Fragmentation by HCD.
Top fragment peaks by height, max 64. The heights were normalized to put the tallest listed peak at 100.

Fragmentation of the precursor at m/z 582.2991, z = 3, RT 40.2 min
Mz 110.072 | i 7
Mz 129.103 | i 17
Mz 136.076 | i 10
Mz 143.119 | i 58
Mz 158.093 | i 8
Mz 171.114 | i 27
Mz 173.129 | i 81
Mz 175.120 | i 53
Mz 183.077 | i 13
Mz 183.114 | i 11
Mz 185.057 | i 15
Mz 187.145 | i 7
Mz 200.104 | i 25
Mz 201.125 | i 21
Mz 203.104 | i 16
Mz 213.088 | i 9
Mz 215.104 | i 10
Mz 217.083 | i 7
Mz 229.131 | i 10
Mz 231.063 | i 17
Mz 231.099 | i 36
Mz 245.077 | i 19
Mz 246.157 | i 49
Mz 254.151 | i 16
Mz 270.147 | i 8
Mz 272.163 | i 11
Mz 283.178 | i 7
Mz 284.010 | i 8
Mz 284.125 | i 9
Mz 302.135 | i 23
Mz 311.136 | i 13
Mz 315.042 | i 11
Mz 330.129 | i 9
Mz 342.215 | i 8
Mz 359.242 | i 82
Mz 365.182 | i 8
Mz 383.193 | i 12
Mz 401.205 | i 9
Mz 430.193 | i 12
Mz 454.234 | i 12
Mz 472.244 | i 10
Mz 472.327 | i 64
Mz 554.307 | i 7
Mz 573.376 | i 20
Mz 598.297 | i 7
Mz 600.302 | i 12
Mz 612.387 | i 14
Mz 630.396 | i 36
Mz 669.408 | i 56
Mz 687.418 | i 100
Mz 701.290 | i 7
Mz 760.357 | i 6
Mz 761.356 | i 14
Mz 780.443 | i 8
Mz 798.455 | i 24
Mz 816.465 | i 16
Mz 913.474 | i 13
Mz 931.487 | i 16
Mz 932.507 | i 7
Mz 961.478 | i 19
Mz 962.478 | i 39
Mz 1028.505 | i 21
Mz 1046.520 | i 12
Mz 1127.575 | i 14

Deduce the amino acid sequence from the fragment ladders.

The uncharged mass of the precursor at m/z 582.2991 (3+) is 1743.875 Da.

y ions: C-terminus first, starting mass water plus a proton (19.018):
y1 175.120: +156.102 = R
y2 246.157: +71.037 = A
y3 359.242: +113.085 = L/I
y4 472.327: +113.085 = L/I
y5 573.376: +101.049 = T
y6 630.396: +57.020 = G
y7 687.418: +57.022 = G
y8 816.465: +129.047 = E
y9 931.487: +115.022 = D
y10 1046.520: +115.033 = D
MH+ - last y ion: 698.36 = residues not identified by this step

b ladder, starting at 1.007 for a proton, read from the N-terminus:
b2 171.114: +170.107 = possibly A + V, or G + L/I
b3 272.163: +101.049 = T
b4 401.205: +129.042 = E
b5 472.244: +71.039 = A
b6 600.302: +128.058 = Q

b 600.302 plus y 1046.520 differs from the neutral mass plus two protons by 99.07 = V

The steps fix <170.107>TEAQVDDEGGTLLAR, where a mass stands for residues that they leave open. Each L may be isoleucine.

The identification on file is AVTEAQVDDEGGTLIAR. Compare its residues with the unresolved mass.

The gap of 170.107 is AV, calculated 170.106.
The whole peptide comes to 1743.864 Da, against 1743.875 measured.

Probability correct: 99%
Matched peaks:
y7 687.418
y3 359.242
int(VT-CO) 173.129
y4 472.327
a2 143.119
y7-H2O 669.408
y1 175.120
y2 246.157
y6 630.396
int(TE) 231.099
b2 171.114
int(AQ) 200.104
y8-H2O 798.455
int(TEA) 302.135
y10-H2O 1028.505
int(VT) 201.125
y5 573.376
int(DE) 245.077
int(DD) 231.063
y8 816.465
y9 931.487
int(TE-CO) 203.104
b3-H2O 254.151
y11-H2O 1127.575
y6-H2O 612.387
y9-H2O 913.474
y10 1046.520
b5-H2O 454.234
b4-H2O 383.193
b6 600.302
int(TEAQ) 430.193
b3 272.163
int(VT-H2O) 183.114
b5 472.244
y2-NH3 229.131
int(VD) 215.104
int(TE-H2O) 213.088
b4 401.205
int(TEA-H2O) 284.125
int(VDD) 330.129
y1-NH3 158.093
y3-NH3 342.215
int(DE-CO) 217.083